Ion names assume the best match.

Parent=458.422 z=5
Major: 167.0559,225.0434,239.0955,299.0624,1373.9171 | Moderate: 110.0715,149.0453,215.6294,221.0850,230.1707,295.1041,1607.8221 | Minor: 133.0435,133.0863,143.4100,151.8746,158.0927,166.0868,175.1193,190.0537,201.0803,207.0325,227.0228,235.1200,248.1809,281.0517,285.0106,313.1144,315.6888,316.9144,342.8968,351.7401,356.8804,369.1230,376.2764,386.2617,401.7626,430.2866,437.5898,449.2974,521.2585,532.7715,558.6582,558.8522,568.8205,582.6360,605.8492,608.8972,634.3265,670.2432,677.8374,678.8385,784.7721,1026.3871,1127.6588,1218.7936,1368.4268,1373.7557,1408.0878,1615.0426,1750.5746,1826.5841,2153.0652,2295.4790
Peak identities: 110.0715 immonium H, 133.0435 immonium C(cam), 158.0927 y1-NH3, 175.1193 y1, 190.0537 b1, 230.1707 tag ion, 677.8374 y10++, 1607.8221 y12
Sequence: [Acetyl]-M[Oxidation]EAGPHPRPGHC[Carbamidomethyl]C[Carbamidomethyl]K[TMT6plex]PGGR (60%)

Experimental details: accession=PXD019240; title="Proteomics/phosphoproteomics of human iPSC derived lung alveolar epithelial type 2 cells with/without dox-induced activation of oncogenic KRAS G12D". The biological material was derived from Homo sapiens. Enzymatic digestion was performed using trypsin. Note that the instrument was Q Exactive HF-X. Where isotope peaks gave a fragment's charge, it was converted to its singly charged m/z.